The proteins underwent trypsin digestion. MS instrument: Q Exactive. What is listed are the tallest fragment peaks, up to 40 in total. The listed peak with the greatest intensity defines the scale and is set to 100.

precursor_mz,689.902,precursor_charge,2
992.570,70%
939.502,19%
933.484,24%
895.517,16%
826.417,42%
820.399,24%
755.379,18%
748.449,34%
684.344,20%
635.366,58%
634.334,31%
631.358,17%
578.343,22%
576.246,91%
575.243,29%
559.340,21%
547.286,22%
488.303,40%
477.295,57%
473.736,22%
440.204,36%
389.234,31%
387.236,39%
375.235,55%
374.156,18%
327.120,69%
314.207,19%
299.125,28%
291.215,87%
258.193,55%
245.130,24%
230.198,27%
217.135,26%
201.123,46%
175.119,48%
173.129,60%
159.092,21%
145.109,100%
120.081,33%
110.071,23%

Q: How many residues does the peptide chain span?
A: Residue count: 9.

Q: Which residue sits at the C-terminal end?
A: Lysine (K)

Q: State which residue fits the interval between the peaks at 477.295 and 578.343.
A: For a gap of 101.048, the match is threonine (T), with residue mass 101.048.

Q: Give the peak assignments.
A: y1 +K[+144.1021] 291.215, y2 +W 477.295, y3 +T 578.343, y4 +G 635.366, y5 +L 748.449, y6 +F 895.517, y7 +P 992.570, b1 +[+144.1021]-I 258.193, b2 +E 387.236, b4 +PF 631.358, a1 230.198, immonium F 120.081, immonium W 159.092, whole tag 145.109

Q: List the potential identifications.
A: [+144.1021]-IEPFLGTWK[+144.1021] [99%]

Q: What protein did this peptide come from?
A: Fatty acid-binding protein 9 (Fabp9, O08716), residues 2 to 10 (other genes whose proteins hold it: 1).

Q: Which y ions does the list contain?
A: y1, y2, y3, y4, y5, y6 and y7.

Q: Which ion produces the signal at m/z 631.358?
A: m/z 631.358 represents b4, namely the first 4 residues (IEPF), charge 1+.